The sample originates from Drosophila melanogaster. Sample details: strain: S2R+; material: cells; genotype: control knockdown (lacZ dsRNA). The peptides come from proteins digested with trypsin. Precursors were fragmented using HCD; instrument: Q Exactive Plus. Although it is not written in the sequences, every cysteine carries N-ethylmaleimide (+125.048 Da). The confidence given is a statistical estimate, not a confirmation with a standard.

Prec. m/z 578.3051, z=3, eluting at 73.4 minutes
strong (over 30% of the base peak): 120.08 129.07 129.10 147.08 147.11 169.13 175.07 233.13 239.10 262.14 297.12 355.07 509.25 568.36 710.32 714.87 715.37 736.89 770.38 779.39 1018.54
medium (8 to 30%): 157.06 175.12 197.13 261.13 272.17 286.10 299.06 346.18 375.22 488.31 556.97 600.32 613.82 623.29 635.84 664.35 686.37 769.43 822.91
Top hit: M[Oxidation]LTTADTTLNSPAKPR
Match probability: 0.90
Modifications: oxidation on M1
Monoisotopic mass: 1731.8825 Da
Explained intensity: 23%
Bond coverage: 8 of 15
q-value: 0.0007
Source protein: MAP/microtubule affinity-regulating kinase 3 (par-1, A1ZBL9)
Precursor neutral mass: 1731.893 Da
Fragment assignments: y(14)++ at 736.89, a(2)+ at 233.13, y(5)+ at 568.36, b(2)+ at 261.13, y(13)++ at 686.37, y(7)+ at 769.43, y(11)++ at 600.32, precursor-CH4SO+++ at 556.97, y(2)+ at 272.17, b(2)-CH4SO+ at 197.13, y(1)+ at 175.12, y(12)++ at 635.84